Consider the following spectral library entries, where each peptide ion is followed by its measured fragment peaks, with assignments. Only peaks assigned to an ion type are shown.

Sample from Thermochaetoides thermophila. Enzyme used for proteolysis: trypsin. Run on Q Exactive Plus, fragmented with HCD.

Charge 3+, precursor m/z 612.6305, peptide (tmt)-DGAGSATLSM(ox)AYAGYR
136.0754,11 (Y immonium) / 158.0921,5 (y1-NH3)
175.1186,21 (y1) / 230.1697,10 (whole tag)
235.0742,11 (int. SM(ox)) / 306.1109,7 (int. SM(ox)A)
321.1546,5 (y2-NH3) / 345.1968,5 (b1)
377.1908,10 (y3-H2O) / 378.1761,7 (y3-NH3)
395.2012,42 (y3) / 449.2127,8 (y4-NH3)
466.2398,46 (y4) / 473.2548,16 (b3)
530.2764,30 (b4) / 589.3138,10 (a5)
591.2988,6 (precursor-CH4SO(3+)) / 599.2978,25 (b5-H2O)
617.3080,68 (b5) / 629.3029,75 (y5)
660.3505,20 (a6) / 670.3352,12 (b6-H2O)
688.3452,90 (b6) / 700.3403,100 (y6)
761.3976,13 (a7) / 771.3824,79 (b7-H2O)
783.3776,37 (y7-CH4SO) / 789.3929,96 (b7)
847.3755,24 (y7) / 870.4091,99 (y8-CH4SO)
874.4822,5 (a8) / 884.4660,8 (b8-H2O)
902.4769,18 (b8) / 934.4074,48 (y8)
971.4982,15 (b9-H2O) / 983.4931,19 (y9-CH4SO)
989.5112,6 (b9) / 1047.4924,9 (y9)
1084.5405,6 (y10-CH4SO)
Certainty: 0.99

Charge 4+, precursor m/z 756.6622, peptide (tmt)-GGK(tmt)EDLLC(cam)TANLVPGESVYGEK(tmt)
136.0753,4 (Y immonium) / 155.0812,5 (int. PG)
230.1696,6 (whole tag) / 284.1234,10 (int. PGE)
371.1551,6 (int. PGES) / 376.2747,11 (y1)
470.2227,3 (int. PGESV) / 473.2731,8 (b5(2+))
505.3172,7 (y2) / 529.8151,9 (b6(2+))
562.3388,32 (y3) / 586.3569,14 (b7(2+))
588.8070,2 (y9-H2O(2+)) / 597.8128,17 (y9(2+))
633.2875,2 (int. PGESVY) / 666.3726,13 (b8(2+))
707.8912,6 (b9-H2O(2+)) / 716.8967,12 (b9(2+))
725.4023,46 (y4) / 743.4100,5 (b10-H2O(2+))
752.4146,25 (b10(2+)) / 800.9279,2 (b11-NH3(2+))
809.4360,100 (b11(2+)) / 824.4710,5 (y5)
857.4675,2 (b12-NH3(2+)) / 865.9780,59 (b12(2+))
907.0013,3 (b13-NH3(2+)) / 911.5020,7 (y6)
915.5121,29 (b13(2+)) / 945.5460,2 (b5)
1097.5640,3 (y8) / 1176.6112,2 (y9-H2O)
1194.6187,33 (y9)
Certainty: 0.99

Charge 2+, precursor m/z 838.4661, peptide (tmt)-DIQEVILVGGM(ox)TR
175.1185,3 (y1) / 230.1696,5 (whole tag)
259.1393,2 (y2-NH3) / 276.1654,2 (y2)
345.1960,8 (b1) / 430.2852,3 (a2)
458.2799,4 (b2) / 473.2451,2 (y5-CH4SO)
537.2419,1 (y5) / 572.3140,1 (y6-CH4SO)
586.3384,3 (b3) / 685.3989,2 (y7-CH4SO)
687.3870,1 (a4) / 715.3813,7 (b4)
749.3978,1 (y7) / 806.4655,100 (precursor-CH4SO(2+))
814.4494,7 (b5) / 829.9568,1 (precursor-NH3(2+))
897.5511,3 (y9-CH4SO) / 899.5437,1 (a6)
927.5339,7 (b6) / 1026.5924,3 (y10-CH4SO)
1040.6172,6 (b7) / 1139.6887,3 (b8)
1154.6498,4 (y11-CH4SO) / 1218.6492,1 (y11)
1267.7356,4 (y12-CH4SO) / 1382.7581,1 (b11-H2O)
Certainty: 0.99